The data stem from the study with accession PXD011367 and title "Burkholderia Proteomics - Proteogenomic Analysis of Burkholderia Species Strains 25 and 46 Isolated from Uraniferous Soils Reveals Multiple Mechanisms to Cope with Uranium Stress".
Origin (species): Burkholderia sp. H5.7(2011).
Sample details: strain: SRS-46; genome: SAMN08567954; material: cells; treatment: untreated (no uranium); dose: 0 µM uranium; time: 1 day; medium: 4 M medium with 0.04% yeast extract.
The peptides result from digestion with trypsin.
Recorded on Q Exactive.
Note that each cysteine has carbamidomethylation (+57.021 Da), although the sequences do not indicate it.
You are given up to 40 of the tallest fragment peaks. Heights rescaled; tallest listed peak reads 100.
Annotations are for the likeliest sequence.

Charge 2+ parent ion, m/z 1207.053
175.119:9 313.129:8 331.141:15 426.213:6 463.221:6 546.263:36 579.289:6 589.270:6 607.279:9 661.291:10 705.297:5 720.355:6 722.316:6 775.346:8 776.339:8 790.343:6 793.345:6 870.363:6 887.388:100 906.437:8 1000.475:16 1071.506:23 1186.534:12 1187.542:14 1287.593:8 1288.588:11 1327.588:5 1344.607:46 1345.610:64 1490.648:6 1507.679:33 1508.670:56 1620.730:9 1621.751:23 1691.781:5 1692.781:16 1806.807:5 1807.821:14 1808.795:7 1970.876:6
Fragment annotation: 175.119 = y(1)+ +R; 546.263 = y(5)+; 661.291 = y(6)+ +D; 790.343 = y(7)+ +E; 887.388 = y(8)+ +P; 1000.475 = y(9)+ +L; 1071.506 = y(10)+ +A; 1186.534 = y(11)+ +D; 1287.593 = y(12)+ +T; 1344.607 = y(13)+ +G; 1507.679 = y(14)+ +Y; 1691.781 = y(16)+ +AL; 1806.807 = y(17)+ +D; 331.141 = b(3)+ +WGS; 722.316 = b(6)+ +LYD; 793.345 = b(7)+ +A; 906.437 = b(8)+ +L; 870.363 = y(8)-NH3+; 1327.588 = y(13)-NH3+; 1490.648 = y(14)-NH3+; 313.129 = b(3)-H2O+; 426.213 = b(4)-H2O+; 589.270 = b(5)-H2O+; 775.346 = b(7)-H2O+; 463.221 = int LYDA; 1187.542 = y(11)+ 13C; 1288.588 = y(12)+ 13C; 1345.610 = y(13)+ 13C; 1508.670 = y(14)+ 13C
Top hit: WGSLYDALYGTDALPEDNGAER (confidence 99%)
Elemental formula: C106H153N27O38 | Matched intensity: 83% | Source protein: Malate synthase G (glcB, A0AB73G1G5) | Protein positions: 132-153 | Neutral mass: 2412.091 Da | Residues the ladder does not order: W1-S3, L4-Y5, N18-E21